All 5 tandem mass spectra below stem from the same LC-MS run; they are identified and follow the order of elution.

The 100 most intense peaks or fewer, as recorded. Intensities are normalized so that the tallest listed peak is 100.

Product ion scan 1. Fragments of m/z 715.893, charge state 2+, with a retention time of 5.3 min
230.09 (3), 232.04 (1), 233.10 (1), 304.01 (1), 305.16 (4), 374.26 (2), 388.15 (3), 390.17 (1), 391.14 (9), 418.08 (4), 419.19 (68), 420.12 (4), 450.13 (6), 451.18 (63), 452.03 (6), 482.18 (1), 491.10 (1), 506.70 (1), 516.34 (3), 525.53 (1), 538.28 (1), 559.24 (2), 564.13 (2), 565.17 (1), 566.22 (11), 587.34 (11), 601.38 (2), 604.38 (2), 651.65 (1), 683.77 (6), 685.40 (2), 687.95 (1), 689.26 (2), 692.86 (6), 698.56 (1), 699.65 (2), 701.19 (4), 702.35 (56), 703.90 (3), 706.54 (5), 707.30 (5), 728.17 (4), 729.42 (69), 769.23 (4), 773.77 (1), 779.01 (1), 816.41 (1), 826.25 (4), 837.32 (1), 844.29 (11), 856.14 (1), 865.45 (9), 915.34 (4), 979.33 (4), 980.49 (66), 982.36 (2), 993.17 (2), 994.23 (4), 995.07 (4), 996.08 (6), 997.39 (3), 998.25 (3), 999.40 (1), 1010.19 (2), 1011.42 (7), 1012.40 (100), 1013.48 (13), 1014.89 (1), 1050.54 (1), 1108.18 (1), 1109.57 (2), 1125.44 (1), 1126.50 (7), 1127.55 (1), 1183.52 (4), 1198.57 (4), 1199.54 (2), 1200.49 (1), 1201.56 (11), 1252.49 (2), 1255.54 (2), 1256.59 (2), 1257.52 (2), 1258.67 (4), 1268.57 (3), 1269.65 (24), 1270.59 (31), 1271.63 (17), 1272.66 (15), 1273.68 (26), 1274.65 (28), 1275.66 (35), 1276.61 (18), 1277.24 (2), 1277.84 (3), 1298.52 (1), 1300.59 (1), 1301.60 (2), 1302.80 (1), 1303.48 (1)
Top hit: (itraq8)-NPADYDK(itraq8)
Estimated confidence: 99%
Taxon: Saccharomyces cerevisiae | Observed mass: 1429.771 Da | Residues the ladder does not order: none
Fragment assignments: 1012.40: y(6) | 729.42: y(3) | 419.19: b(1) | 980.49: b(6) | 451.18: y(1) | 702.35: b(4) | 1013.48: y(6) M+1 | 844.29: y(4) | 566.22: y(2) | 587.34: b(3) | 391.14: a(1) | 865.45: b(5) | 452.03: y(1) M+1 | 420.12: b(1) M+1 | 826.25: y(4)-H2O | 915.34: y(5) | 516.34: b(2) | 559.24: a(3)

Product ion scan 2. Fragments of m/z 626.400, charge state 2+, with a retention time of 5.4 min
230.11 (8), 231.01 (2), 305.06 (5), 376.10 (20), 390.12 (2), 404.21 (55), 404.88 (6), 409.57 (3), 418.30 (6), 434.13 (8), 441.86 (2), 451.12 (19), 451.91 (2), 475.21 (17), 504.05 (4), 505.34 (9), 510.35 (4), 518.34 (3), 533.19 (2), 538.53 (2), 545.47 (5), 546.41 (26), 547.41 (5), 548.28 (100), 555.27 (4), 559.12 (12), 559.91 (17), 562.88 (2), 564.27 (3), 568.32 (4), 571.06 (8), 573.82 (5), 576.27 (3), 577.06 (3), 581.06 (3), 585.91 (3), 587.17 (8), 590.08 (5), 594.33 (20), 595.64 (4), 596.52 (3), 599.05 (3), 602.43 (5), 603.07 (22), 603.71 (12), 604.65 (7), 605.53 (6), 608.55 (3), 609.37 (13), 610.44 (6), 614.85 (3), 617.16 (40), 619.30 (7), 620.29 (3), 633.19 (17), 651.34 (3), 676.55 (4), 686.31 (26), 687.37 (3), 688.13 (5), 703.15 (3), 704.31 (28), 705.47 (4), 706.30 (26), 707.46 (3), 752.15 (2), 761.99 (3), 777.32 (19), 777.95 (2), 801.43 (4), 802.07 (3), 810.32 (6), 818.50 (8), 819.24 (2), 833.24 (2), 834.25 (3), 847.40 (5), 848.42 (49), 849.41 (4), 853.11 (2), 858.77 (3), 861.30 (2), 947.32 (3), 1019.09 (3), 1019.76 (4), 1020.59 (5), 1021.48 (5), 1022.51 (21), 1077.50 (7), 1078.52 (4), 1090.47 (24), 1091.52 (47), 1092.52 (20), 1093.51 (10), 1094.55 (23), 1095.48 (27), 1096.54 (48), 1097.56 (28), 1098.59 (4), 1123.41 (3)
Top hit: (itraq8)-VAASAPK(itraq8)
Estimated confidence: 99%
Taxon: Saccharomyces cerevisiae | Observed mass: 1250.785 Da | Residues the ladder does not order: none
Fragment assignments: 548.28: y(2) | 404.21: b(1) | 848.42: y(6) | 617.16: p-H2O++ | 704.31: b(5) | 706.30: y(4) | 546.41: b(3) | 686.31: b(5)-H2O | 376.10: a(1) | 451.12: y(1) | 777.32: y(5) | 475.21: b(2) | 633.19: b(4) | 434.13: y(1)-NH3 | 619.30: y(3) | 547.41: b(3) M+1 | 801.43: b(6) | 705.47: b(5) M+1 | 849.41: y(6) M+1 | 707.46: y(4) M+1 | 620.29: y(3) M+1 | 518.34: a(3) | 687.37: b(5)-H2O M+1

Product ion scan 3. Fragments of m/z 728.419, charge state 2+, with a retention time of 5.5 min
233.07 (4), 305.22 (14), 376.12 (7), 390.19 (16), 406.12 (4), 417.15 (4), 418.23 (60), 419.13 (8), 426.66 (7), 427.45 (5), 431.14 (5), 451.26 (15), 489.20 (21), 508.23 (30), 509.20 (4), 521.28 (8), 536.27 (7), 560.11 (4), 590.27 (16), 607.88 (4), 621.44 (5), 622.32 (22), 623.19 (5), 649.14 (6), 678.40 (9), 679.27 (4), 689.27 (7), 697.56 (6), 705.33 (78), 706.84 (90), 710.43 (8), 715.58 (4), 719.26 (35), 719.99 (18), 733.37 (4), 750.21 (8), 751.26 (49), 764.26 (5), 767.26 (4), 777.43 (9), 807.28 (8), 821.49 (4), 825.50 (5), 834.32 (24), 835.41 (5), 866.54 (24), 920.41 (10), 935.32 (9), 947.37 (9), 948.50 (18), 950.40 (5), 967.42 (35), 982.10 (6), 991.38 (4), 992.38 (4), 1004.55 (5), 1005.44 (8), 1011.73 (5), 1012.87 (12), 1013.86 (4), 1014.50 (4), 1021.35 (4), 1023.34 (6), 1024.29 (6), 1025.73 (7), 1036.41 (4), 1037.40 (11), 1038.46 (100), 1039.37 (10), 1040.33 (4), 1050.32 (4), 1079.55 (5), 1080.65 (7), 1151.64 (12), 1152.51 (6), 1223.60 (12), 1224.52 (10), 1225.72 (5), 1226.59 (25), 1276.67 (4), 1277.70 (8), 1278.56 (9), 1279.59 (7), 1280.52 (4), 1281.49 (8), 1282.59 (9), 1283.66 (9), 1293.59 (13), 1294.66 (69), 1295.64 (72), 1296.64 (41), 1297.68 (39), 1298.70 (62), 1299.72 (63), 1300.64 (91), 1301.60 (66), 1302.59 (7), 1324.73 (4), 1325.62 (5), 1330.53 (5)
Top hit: (itraq8)-IATDENGK(itraq8)
Estimated confidence: 99%
Taxon: Saccharomyces cerevisiae | Observed mass: 1454.823 Da | Residues the ladder does not order: none
Fragment assignments: 1038.46: y(7) | 705.33: b(4) | 418.23: b(1) | 751.26: y(4) | 967.42: y(6) | 719.26: p-H2O++ | 508.23: y(2) | 834.32: b(5) | 866.54: y(5) | 622.32: y(3) | 489.20: b(2) | 948.50: b(6) | 590.27: b(3) | 390.19: a(1) | 451.26: y(1) | 1039.37: y(7) M+1 | 920.41: a(6) | 1005.44: b(7) | 419.13: b(1) M+1 | 376.12: y(4)++ | 950.40: y(6)-NH3 | 835.41: b(5) M+1 | 623.19: y(3) M+1 | 733.37: y(4)-H2O | 1021.35: y(7)-NH3 | 509.20: y(2) M+1

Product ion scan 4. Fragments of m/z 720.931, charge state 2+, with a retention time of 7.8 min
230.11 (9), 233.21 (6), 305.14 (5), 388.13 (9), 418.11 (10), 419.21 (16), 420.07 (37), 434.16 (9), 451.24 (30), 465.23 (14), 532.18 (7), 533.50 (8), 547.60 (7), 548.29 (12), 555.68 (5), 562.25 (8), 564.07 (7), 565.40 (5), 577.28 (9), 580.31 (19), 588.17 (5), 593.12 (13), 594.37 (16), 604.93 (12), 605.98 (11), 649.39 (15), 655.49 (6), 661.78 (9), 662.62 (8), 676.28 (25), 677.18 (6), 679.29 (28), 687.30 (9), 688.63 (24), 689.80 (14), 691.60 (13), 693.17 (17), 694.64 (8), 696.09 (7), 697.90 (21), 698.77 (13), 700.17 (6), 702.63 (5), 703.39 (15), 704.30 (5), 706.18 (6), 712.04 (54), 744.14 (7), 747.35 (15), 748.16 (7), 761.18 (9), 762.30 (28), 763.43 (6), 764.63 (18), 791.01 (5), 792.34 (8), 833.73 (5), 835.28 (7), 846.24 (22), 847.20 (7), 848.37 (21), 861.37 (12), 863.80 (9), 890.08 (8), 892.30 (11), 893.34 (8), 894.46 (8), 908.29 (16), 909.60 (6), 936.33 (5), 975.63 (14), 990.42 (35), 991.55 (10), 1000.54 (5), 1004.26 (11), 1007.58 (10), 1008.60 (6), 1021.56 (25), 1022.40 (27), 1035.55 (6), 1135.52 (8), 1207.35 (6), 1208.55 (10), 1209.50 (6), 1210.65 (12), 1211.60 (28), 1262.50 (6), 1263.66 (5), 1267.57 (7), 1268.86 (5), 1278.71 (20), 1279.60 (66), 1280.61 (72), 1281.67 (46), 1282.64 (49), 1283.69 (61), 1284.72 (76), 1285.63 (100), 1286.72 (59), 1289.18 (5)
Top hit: (itraq8)-DQTIVEK(itraq8)
Estimated confidence: 98%
Taxon: Saccharomyces cerevisiae | Observed mass: 1439.847 Da | Residues the ladder does not order: none
Fragment assignments: 712.04: p-H2O++ | 420.07: b(1) | 990.42: b(6) | 451.24: y(1) | 679.29: y(3) | 762.30: b(4) | 1021.56: y(6) | 580.31: y(2) | 649.39: b(3) | 548.29: b(2) | 861.37: b(5) | 991.55: b(6) M+1 | 434.16: y(1)-NH3 | 792.34: y(4) | 562.25: y(2)-H2O | 763.43: b(4) M+1

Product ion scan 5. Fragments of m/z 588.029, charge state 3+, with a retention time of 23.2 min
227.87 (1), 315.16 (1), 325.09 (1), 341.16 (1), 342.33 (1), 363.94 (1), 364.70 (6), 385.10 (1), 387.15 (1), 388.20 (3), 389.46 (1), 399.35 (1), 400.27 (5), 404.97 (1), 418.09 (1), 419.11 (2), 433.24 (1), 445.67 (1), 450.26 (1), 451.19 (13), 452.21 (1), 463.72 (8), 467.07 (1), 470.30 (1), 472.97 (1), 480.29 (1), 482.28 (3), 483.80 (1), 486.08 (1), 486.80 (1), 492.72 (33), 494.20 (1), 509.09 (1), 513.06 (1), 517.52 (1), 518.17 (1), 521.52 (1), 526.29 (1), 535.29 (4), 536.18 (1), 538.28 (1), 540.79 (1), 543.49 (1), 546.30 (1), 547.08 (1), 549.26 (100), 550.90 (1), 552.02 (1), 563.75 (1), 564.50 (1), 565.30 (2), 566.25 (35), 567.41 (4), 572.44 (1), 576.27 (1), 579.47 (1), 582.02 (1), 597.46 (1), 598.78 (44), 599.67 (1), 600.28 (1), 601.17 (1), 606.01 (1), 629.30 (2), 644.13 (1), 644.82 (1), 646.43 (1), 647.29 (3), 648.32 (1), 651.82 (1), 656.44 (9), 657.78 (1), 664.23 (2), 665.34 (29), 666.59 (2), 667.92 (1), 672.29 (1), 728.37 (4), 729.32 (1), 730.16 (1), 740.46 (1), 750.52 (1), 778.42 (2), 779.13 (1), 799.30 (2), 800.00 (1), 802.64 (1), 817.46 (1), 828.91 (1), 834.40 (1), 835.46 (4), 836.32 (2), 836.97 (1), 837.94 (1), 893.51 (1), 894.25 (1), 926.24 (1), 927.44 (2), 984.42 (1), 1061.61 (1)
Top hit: (itraq8)-NPLVAQGIVDK(itraq8)
Estimated confidence: 99%
Taxon: Saccharomyces cerevisiae | Observed mass: 1761.065 Da | Residues the ladder does not order: N1-V4
Fragment assignments: 549.26: b(8)++ | 598.78: b(9)++ | 566.25: y(2) | 492.72: b(7)++ | 665.34: y(3) | 451.19: y(1) | 656.44: b(10)++ | 364.70: b(4)++ | 400.27: b(5)++ | 835.46: y(5) | 728.37: b(4) | 482.28: y(6)++ | 836.32: y(5) M+1 | 452.21: y(1) M+1 | 729.32: b(4) M+1

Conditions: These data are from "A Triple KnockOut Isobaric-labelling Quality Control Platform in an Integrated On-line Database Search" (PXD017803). The sample was prepared from Saccharomyces cerevisiae. Digestion of the proteins employed trypsin. Note that fragmentation was by CID. Fragment m/z values are accurate only to about 0.5.